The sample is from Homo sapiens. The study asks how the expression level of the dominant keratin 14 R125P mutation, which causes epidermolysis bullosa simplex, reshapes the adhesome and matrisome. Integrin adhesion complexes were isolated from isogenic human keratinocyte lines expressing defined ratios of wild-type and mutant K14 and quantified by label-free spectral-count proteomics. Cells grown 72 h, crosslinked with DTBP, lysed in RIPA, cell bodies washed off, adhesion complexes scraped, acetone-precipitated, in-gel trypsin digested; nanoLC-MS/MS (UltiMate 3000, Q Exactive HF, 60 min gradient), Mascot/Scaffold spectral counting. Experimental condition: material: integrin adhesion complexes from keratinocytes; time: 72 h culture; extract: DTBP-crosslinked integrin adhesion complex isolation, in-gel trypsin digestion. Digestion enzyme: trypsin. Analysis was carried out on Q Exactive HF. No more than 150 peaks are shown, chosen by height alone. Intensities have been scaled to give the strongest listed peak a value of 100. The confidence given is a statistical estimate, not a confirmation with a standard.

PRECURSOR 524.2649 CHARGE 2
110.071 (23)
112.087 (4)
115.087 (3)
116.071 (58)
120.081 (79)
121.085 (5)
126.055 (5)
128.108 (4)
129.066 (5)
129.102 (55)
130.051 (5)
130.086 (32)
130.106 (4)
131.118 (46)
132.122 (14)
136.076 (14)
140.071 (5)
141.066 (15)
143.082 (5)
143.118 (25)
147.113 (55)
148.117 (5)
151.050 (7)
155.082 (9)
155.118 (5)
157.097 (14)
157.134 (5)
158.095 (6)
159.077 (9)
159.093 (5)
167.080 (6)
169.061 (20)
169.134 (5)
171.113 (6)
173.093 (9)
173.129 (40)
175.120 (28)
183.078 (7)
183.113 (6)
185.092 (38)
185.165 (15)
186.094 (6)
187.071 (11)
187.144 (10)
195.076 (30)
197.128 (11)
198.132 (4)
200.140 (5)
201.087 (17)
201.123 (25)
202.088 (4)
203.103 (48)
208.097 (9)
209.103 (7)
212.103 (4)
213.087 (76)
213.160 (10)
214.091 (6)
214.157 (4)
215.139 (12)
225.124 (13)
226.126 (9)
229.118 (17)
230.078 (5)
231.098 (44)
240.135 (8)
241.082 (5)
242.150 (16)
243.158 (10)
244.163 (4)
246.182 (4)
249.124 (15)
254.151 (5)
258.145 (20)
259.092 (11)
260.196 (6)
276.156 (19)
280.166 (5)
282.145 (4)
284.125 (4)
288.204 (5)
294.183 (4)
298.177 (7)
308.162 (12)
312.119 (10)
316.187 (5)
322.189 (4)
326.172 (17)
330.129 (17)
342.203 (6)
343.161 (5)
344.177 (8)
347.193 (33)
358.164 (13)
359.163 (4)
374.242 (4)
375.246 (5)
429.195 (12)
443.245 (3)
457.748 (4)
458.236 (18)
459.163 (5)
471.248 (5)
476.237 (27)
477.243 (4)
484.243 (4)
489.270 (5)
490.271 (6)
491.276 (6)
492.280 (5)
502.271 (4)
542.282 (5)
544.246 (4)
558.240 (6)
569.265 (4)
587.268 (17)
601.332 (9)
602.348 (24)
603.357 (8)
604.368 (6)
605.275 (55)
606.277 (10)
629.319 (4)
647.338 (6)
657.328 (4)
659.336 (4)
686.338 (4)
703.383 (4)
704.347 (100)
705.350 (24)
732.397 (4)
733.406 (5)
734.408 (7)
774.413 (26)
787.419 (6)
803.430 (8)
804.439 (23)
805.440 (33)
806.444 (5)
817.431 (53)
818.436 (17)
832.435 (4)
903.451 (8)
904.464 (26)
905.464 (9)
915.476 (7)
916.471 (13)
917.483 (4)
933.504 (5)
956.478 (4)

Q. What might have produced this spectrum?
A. [+42.0106]-TSLVEEAEK
Posterior probability: 85%

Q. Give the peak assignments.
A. 147.113 [y1], 276.156 [y2], 347.193 [y3], 476.237 [y4], 605.275 [y5], 704.347 [y6], 817.431 [y7], 904.464 [y8], 231.098 [b2], 129.102 [y1-H2O], 130.086 [y1-NH3], 258.145 [y2-H2O], 587.268 [y5-H2O], 686.338 [y6-H2O], 213.087 [b2-H2O], 326.172 [b3-H2O], 116.071 [a1], 203.103 [a2], 316.187 [a3], 312.119 [internal EEA-H2O], 330.129 [internal EEA], 342.203 [internal LVE], 358.164 [internal VEE], 429.195 [internal VEEA], 471.248 [internal LVEE], 130.106 [y1-H2O+i], 148.117 [y1+i], 214.091 [b2-H2O+i], 477.243 [y4+i], 606.277 [y5+i], 705.350 [y6+i], 818.436 [y7+i], 905.464 [y8+i]

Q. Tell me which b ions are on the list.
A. b2.

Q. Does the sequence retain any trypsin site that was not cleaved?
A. Zero missed sites.